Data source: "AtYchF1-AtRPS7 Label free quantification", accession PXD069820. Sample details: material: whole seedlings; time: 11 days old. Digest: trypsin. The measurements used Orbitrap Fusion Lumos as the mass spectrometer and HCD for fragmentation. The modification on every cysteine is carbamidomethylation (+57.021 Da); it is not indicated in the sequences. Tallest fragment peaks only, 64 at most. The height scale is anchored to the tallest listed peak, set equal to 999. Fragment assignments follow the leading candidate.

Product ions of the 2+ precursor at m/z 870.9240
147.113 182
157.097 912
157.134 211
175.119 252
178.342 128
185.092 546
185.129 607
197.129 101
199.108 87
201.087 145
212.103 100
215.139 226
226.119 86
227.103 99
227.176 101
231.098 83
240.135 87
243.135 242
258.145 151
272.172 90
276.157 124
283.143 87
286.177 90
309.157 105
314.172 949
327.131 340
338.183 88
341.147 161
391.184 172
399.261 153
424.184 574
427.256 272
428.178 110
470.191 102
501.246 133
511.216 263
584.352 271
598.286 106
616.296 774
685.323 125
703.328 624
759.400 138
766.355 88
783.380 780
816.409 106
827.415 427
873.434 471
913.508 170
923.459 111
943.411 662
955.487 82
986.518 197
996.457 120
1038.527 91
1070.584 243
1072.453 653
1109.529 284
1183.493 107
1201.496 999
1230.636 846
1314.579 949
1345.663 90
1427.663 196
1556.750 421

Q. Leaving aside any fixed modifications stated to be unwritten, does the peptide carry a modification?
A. No.

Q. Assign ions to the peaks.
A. 175.119 = y1 +R, 338.183 = y2 +Y, 501.246 = y3 +Y, 783.380 = y6 +PGQ, 943.411 = y7 +C, 1072.453 = y8 +E, 1201.496 = y9 +E, 1314.579 = y10 +L, 1427.663 = y11 +I, 185.129 = b2 +LA, 314.172 = b3 +E, 427.256 = b4 +I, 766.355 = y6-NH3, 1183.493 = y9-H2O, 157.134 = a2, 286.177 = a3, 399.261 = a4, 283.143 = internal PGQ

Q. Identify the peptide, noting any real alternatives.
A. LAEILEECPGQYYR
Confidence: 90%

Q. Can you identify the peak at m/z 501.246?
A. The ion y3 gives the peak at m/z 501.246; it corresponds to the last 3 residues (YYR), charge 1+.

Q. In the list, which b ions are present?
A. b2, b3 and b4.

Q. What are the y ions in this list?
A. y1, y2, y3, y6, y7, y8, y9, y10 and y11.